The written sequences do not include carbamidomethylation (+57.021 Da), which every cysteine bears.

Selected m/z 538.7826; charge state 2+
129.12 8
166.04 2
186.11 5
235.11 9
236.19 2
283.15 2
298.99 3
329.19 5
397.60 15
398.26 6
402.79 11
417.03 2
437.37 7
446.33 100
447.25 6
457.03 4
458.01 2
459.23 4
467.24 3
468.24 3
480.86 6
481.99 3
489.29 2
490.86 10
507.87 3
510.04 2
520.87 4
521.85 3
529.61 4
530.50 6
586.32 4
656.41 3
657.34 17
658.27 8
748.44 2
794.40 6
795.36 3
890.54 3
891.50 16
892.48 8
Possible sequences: {"GKPHAQQ(deam)PGR": "weak", "GKPHAQ(deam)QPGR": "weak"}
Too few site-determining ions to place the modification firmly.
Protein: Metabotropic glycine receptor (GPR158, Q5T848)
Position in protein: 42-51
Species: Homo sapiens
Measured neutral mass: 1075.551 Da
Annotation (first sequence):
b2: 186.11
b3: 283.15
y3: 329.19
y7++: 397.60
y8++: 446.33
y5: 586.32
y6: 657.34
y6 isotope: 658.27
b7: 748.44
y7: 794.40
y7 isotope: 795.36
y8: 891.50
y8 isotope: 892.48

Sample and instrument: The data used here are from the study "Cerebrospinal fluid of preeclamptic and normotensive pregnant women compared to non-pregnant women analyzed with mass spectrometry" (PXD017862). The sample was taken from Homo sapiens. Sample details: material: cerebrospinal fluid. Digestion: trypsin. Peptides were fragmented with HCD and the spectra were recorded on Orbitrap Fusion Lumos. Fragment masses are of low resolution, good to about 0.5 m/z.